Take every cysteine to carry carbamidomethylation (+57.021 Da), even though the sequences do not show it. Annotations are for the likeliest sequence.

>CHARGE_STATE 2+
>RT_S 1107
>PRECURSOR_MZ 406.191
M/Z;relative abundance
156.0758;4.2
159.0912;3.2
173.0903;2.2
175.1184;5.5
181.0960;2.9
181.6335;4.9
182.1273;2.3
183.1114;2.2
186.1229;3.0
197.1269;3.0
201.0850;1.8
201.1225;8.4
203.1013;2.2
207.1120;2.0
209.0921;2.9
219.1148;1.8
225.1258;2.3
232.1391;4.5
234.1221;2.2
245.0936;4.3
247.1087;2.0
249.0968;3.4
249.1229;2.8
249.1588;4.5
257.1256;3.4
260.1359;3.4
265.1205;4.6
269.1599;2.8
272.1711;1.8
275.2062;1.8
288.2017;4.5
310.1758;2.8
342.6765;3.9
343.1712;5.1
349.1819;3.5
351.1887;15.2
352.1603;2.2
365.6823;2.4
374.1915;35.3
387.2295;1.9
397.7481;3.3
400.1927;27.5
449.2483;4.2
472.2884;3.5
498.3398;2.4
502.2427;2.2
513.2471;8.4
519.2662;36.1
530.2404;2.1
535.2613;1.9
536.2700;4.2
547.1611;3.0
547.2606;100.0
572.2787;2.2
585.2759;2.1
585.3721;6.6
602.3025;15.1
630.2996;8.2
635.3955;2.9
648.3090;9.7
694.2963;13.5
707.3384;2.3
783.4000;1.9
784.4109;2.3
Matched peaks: 265.1205 [y2 +M[+15.9949]V], 343.1712 [b3 +RGE], 400.1927 [b4 +G], 547.2606 [b5 +F], 694.2963 [b6 +M[+15.9949]], 201.1225 [y2-CH4SO], 247.1087 [y2-H2O], 630.2996 [b6-CH4SO], 519.2662 [a5], 374.1915 [precursor-CH4SO^2]
Sequence: RGEGFM[+15.9949]V
Conf.: fairly high
Modified residues: oxidation on M6 | Elemental formula: C34H54N10O11S | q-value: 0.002 | Source protein: Plasma membrane ATPase 1 (PMA1, P05030) | Protein positions: 253-259 | Taxon: Saccharomyces cerevisiae | Precursor neutral mass: 810.367 Da | Termini: one end was not made by the enzyme | Order taken from the database: R1-E3

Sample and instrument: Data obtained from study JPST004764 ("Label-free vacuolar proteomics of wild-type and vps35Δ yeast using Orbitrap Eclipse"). The biological source of the sample is Saccharomyces cerevisiae. Experimental condition: strain: BY4741; material: isolated vacuoles; genotype: wild type; time: stationary phase. The proteins were cleaved with trypsin. MS instrument: Orbitrap Eclipse | fragmentation: HCD.